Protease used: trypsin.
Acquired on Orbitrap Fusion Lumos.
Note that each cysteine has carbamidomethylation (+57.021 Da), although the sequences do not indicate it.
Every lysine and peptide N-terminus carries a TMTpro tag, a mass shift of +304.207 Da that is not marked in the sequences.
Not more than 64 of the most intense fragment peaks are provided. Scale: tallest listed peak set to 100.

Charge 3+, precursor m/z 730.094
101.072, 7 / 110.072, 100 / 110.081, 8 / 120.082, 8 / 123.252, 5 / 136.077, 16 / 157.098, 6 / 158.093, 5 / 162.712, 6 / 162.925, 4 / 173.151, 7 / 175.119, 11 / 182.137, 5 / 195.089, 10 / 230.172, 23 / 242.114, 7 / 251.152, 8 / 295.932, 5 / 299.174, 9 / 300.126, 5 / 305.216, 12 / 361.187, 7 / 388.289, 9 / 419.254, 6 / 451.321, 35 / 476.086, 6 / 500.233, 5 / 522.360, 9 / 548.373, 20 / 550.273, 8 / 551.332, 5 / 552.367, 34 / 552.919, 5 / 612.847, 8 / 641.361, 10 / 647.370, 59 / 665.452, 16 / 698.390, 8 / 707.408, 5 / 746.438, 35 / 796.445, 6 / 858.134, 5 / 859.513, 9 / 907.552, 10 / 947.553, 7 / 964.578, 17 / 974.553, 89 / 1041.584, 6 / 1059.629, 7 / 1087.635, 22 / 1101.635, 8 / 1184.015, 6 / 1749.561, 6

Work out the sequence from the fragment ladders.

Since the precursor at m/z 730.094 has charge 3+, its neutral mass is 2187.260 Da.

y series, C-terminal residue first, counted from water plus a proton (19.018):
y1 451.321: +432.303 = K(+304.21)
y2 552.367: +101.046 = T
y3 665.452: +113.085 = L/I
y5 907.552: +242.100 = tentatively N + Q, order unknown
y6 964.578: +57.026 = G
y7 1101.635: +137.057 = H
Difference between MH+ and the last y ion: 1086.63 = a gap, left open

The b ladder begins at 1.007 (a proton) and is read from the N-terminus:
b1 419.254: +418.247 = N with the terminal +304.21
b3 647.370: +228.116 = tentatively D + L/I, or E + V, order unknown
b4 746.438: +99.068 = V
b5 859.513: +113.075 = L/I
b6 974.553: +115.040 = D
b7 1087.635: +113.082 = L/I

What the steps support is N<228.116>VLDLHG<242.100>LTK; they leave the rest open. Mass does not tell L from I, so L stands for either.

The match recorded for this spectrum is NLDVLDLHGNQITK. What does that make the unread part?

228.116: LD, 228.111 by calculation
242.100: NQ, 242.102 by calculation
The peptide's calculated mass is 2187.251 Da.

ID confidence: firm
Labelled peaks: y1 = 451.321; y2 = 552.367; y3 = 665.452; y5 = 907.552; y6 = 964.578; y7 = 1101.635; b1 = 419.254; b3 = 647.370; b4 = 746.438; b5 = 859.513; b6 = 974.553; b7 = 1087.635; b8++ = 612.847; b9++ = 641.361; b10++ = 698.390; y6-NH3 = 947.553; internal HG = 195.089; internal LH = 251.152; imm(Q) = 101.072; imm(H) = 110.072; cleaved tag = 305.216